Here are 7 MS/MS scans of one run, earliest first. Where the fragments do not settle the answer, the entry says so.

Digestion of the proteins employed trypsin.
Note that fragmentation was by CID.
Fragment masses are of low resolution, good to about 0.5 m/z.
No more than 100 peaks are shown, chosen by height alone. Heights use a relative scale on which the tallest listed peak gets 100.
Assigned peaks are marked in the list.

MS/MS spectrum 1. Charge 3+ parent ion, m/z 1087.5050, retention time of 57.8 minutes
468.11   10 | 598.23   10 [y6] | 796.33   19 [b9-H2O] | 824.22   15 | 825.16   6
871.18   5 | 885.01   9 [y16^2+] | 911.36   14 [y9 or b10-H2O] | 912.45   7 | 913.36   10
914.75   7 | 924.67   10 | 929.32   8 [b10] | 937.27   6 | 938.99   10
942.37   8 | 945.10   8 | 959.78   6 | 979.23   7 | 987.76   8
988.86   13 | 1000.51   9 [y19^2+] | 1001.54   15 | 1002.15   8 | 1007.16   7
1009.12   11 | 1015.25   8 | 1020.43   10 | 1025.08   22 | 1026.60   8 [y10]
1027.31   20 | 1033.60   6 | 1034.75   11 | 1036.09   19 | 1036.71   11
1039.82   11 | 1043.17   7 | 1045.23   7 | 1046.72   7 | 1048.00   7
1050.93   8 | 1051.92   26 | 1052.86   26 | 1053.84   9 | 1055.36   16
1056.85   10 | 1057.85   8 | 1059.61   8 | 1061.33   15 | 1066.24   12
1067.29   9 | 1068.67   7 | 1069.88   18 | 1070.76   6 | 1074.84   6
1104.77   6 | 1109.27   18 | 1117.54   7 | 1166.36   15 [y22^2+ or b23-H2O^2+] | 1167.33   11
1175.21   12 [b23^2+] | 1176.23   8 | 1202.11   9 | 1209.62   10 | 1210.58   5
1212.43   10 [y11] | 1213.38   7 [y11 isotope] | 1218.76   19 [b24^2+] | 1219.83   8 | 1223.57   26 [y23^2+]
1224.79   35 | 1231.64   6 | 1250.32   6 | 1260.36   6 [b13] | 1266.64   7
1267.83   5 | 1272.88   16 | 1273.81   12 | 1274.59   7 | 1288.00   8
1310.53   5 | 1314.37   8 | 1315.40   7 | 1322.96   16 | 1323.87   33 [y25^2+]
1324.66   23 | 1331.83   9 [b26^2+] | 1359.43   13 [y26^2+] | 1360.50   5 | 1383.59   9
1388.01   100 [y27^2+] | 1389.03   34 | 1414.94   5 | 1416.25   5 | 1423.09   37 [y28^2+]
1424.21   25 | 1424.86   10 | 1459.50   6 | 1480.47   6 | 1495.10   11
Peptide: AETLAGATVDDTDGSSGTRELWDSPEPASAPR with an M+1 precursor (prob. 0.90)
Matched intensity: 30%

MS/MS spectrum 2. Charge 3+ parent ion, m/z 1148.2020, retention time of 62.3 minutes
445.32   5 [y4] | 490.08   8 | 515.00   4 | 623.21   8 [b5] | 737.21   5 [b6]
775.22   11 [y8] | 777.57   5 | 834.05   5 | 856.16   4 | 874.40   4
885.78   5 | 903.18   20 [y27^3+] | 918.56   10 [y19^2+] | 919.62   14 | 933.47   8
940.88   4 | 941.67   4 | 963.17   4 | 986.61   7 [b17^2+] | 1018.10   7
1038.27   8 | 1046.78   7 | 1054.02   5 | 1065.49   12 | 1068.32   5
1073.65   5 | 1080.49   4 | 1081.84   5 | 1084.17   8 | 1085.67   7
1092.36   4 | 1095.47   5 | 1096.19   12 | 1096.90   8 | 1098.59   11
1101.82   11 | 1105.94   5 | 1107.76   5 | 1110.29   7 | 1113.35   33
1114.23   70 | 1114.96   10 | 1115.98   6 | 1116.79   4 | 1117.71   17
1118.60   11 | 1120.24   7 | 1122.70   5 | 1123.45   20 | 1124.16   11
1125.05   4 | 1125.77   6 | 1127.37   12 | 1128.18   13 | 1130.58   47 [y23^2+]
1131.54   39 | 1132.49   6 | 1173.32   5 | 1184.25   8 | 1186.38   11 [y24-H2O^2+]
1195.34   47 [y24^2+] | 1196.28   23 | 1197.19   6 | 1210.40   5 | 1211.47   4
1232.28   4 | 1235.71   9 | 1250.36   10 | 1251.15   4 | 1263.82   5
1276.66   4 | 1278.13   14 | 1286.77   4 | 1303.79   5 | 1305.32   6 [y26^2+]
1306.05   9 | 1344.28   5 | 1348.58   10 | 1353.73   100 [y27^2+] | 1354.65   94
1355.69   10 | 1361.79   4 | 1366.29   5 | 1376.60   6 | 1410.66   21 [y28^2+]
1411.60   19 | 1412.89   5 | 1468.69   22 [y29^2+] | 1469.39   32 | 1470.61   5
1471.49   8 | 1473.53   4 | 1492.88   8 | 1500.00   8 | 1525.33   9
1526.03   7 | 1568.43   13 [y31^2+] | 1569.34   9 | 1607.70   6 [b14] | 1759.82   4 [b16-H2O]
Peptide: C(+57.02)FSIDNPGYEPEVVAVH(+57.02)PGGDTVAVGGTDGNVR (prob. 0.35)

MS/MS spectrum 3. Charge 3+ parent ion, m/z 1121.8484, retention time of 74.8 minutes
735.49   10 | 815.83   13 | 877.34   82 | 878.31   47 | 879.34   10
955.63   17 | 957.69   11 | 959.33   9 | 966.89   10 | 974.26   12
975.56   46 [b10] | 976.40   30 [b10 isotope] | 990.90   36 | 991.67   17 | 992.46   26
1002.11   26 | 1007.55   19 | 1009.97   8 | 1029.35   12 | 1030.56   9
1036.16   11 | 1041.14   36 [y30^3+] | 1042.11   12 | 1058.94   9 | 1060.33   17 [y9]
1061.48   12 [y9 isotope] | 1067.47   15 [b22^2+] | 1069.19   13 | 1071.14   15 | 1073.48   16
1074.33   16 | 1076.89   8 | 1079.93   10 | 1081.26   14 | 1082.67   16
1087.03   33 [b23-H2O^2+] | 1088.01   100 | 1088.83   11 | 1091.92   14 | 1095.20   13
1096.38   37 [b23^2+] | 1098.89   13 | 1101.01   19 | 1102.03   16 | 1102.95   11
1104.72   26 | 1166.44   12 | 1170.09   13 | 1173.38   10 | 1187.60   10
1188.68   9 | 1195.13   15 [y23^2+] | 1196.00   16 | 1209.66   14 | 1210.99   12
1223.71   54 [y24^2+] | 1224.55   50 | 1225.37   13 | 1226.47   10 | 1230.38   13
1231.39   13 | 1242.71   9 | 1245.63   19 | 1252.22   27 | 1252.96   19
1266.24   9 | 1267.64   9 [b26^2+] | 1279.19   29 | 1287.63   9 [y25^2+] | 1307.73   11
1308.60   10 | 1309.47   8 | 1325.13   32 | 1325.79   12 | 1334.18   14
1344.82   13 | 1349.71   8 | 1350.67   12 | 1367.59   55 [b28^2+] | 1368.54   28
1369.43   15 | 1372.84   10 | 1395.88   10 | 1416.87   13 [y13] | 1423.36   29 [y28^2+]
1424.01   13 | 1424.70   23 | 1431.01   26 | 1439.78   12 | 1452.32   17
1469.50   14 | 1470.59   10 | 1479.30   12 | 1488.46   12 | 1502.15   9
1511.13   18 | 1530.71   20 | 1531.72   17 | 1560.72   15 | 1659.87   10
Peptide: (+57.02)-GGAFEGTLQGPFGHGYGEGAGEGIDDAEWVVAR (prob. 0.35)

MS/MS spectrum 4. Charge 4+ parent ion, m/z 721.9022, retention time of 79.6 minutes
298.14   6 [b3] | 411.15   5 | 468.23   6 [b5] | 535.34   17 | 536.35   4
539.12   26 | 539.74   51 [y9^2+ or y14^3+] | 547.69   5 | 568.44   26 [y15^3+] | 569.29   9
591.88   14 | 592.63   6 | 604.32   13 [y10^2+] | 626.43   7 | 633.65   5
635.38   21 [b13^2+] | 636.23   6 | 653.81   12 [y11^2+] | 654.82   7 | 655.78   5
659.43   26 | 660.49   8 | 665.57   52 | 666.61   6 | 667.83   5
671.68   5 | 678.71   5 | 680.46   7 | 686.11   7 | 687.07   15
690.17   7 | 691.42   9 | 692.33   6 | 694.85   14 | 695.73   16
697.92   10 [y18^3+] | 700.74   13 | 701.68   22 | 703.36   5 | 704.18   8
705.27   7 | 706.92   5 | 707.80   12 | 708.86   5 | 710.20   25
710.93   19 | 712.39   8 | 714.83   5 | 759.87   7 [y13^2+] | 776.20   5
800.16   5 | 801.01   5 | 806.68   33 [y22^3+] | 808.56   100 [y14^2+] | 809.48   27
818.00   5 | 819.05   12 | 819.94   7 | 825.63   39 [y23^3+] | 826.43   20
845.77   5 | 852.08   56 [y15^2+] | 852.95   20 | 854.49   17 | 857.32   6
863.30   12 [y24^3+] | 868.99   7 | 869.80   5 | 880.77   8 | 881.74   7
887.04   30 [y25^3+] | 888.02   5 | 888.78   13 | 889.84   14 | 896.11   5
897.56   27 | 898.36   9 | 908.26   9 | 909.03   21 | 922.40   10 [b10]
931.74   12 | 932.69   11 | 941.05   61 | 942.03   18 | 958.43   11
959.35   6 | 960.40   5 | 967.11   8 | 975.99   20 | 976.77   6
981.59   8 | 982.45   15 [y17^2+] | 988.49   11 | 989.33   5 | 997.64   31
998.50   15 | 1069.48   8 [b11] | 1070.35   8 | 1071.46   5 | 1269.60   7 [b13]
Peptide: IIALGPTGAQFLSPVIVEIPHFASH(+57.02)GR (prob. 0.35) / IIALGPTGAQFLSPVIVEIPH(+57.02)FASHGR (prob. 0.35)
The peaks do not settle the modification site.

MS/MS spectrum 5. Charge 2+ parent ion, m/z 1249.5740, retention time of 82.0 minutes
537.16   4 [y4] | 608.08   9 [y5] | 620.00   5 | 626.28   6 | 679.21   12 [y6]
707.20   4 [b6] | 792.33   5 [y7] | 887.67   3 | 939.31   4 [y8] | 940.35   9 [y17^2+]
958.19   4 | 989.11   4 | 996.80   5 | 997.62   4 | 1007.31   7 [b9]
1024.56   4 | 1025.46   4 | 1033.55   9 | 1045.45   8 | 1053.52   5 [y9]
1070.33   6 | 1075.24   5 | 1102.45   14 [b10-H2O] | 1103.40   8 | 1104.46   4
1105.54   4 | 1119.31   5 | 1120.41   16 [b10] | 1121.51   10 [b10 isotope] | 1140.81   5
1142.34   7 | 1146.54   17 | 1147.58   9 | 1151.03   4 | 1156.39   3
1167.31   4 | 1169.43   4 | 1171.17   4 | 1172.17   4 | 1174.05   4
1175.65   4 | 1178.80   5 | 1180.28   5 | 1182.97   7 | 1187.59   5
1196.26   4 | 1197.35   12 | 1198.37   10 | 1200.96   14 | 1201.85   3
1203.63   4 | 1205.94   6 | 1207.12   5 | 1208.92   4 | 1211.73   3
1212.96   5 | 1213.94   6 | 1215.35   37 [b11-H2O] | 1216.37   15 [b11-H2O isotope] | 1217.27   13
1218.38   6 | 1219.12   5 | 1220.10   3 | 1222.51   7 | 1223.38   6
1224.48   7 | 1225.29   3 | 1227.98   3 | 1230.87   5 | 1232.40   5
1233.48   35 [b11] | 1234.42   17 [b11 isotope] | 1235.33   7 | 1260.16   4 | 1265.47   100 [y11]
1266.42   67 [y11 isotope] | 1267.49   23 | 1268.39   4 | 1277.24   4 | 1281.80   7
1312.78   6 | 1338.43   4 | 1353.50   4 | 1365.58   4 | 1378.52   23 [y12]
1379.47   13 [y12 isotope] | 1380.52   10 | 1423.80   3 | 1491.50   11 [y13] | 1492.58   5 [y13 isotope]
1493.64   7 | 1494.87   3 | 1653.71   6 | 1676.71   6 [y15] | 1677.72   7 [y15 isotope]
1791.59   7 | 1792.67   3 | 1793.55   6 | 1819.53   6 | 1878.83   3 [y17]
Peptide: DDEFLSN(+0.98)GQLLPDNFIAAC(+57.02)TEK (prob. 0.90) / DDEFLSNGQ(+0.98)LLPDNFIAAC(+57.02)TEK (prob. 0.10)
The peaks do not settle the modification site.
Matched intensity: 50%

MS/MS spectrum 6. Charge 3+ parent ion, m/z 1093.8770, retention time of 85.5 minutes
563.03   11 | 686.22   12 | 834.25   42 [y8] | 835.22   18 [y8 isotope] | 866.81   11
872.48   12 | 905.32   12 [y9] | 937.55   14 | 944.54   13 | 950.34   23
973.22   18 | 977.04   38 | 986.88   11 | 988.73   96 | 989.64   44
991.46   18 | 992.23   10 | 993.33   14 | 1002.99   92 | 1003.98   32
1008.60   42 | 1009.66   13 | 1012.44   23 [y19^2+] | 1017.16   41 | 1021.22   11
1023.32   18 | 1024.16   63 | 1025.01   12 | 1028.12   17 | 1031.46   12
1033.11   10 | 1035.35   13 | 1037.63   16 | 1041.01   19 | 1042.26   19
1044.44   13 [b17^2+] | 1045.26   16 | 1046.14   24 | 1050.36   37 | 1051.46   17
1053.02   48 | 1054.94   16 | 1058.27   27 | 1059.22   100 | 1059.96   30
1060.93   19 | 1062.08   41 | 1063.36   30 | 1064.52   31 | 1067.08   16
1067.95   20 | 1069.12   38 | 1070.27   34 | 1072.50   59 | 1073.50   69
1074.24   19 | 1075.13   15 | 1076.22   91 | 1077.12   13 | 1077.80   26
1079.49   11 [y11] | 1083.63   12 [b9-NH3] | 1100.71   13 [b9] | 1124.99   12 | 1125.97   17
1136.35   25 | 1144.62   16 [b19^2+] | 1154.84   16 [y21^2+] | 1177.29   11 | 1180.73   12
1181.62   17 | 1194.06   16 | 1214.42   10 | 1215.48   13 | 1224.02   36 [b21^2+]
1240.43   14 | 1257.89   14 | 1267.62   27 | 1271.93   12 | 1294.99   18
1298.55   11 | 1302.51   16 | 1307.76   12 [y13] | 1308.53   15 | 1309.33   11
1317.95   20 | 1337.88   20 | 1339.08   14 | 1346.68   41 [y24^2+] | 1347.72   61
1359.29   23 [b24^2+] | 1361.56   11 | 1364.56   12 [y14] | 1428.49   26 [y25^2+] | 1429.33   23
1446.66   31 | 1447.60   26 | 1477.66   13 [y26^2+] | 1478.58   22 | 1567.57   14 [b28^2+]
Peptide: LLVVYPWTQRYFDSFGDLSSASAIM(+15.99)GN(+0.98)PK (prob. 0.90)
Matched intensity: 14%

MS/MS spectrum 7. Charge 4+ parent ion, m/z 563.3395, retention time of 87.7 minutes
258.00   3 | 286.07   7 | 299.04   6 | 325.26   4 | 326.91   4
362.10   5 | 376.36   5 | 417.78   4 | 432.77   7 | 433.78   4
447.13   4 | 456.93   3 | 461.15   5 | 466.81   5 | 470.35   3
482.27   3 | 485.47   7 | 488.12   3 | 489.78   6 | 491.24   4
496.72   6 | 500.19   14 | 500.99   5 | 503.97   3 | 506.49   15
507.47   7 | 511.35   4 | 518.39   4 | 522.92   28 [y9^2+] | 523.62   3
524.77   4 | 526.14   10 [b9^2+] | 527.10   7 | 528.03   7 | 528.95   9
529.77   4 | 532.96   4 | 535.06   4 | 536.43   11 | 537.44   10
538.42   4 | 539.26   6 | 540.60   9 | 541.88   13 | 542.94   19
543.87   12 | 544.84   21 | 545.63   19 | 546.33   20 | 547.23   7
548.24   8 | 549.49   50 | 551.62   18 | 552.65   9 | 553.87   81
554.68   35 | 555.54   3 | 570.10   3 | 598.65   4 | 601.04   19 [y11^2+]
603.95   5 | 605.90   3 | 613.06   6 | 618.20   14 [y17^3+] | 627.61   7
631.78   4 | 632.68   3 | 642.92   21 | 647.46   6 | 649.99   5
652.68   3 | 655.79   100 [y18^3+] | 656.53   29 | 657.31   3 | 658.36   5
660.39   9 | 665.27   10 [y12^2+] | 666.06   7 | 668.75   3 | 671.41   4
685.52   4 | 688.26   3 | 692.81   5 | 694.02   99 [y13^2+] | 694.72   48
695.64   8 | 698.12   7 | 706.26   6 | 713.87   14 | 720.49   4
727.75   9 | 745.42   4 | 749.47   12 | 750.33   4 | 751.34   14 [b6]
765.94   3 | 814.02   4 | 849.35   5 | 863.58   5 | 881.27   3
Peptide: (+57.02)-IDLRPVLGEGVPILASFLRK (prob. 0.55) / ID(+57.02)LRPVLGEGVPILASFLRK (prob. 0.10)
The peaks do not settle the modification site.